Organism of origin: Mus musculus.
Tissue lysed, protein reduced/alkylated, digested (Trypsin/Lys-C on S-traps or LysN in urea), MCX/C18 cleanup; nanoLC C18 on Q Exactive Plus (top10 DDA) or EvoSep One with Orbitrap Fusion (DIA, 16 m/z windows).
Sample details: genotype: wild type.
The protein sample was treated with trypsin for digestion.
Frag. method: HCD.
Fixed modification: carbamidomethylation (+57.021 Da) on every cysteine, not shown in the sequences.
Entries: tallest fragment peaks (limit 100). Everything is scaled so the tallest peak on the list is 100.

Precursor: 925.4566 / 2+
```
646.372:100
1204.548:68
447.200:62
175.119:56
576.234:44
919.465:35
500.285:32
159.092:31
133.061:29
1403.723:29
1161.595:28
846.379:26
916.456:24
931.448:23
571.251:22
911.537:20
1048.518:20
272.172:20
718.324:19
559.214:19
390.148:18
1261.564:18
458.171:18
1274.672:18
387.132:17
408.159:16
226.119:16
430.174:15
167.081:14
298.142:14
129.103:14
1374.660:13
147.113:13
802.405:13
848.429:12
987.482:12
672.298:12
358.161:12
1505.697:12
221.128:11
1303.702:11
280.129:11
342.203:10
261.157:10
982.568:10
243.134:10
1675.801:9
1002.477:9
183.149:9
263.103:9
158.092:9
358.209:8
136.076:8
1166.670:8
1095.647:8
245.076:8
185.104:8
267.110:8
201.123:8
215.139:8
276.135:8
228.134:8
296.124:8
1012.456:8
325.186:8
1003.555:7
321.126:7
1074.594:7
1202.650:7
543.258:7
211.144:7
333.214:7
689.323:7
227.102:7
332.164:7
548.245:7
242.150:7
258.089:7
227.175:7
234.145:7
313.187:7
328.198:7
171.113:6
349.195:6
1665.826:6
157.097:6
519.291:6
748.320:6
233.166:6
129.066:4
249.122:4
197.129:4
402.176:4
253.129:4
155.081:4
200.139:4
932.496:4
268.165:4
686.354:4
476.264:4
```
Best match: [Formyl]-RFDEILEASDGIMVAR 0.85; else another sequence or form 0.15
Modified residues: formylation on the N-terminus
Monoisotopic mass: 1848.9040 Da
Error: -2.9 ppm
Bond coverage: 12 of 15
Protein match: Pyruvate kinase PKM (Pkm, P52480)
Position in protein: 279-294
Species: Mus musculus
Neutral mass: 1848.899 Da
Stretches of unproven order: F2-D3, S9-D10, V14-A15
Explained peaks: 646.372 (y6), 1204.548 (b10), 447.200 (b3), 175.119 (y1), 576.234 (b4), 919.465 (y9), 1403.723 (y13), 1161.595 (y11), 916.456 (parent-H2O++), 931.448 (b7), 1048.518 (y10), 559.214 (b4-NH3), 1261.564 (b11), 1274.672 (y12), 430.174 (b3-NH3), 1374.660 (b12), 802.405 (b6), 848.429 (y8), 672.298 (b5-NH3), 358.161 (DEI internal), 1505.697 (b13), 243.134 (EI internal), 1675.801 (b15), 1002.477 (b8), 263.103 (FD internal), 158.092 (y1-NH3), 245.076 (DE internal), 185.104 (b1), 215.139 (EI-CO internal), 689.323 (b5), 548.245 (a4), 227.175 (IL internal), 328.198 (y3-NH3), 171.113 (GI internal), 1665.826 (y15), 476.264 (y4)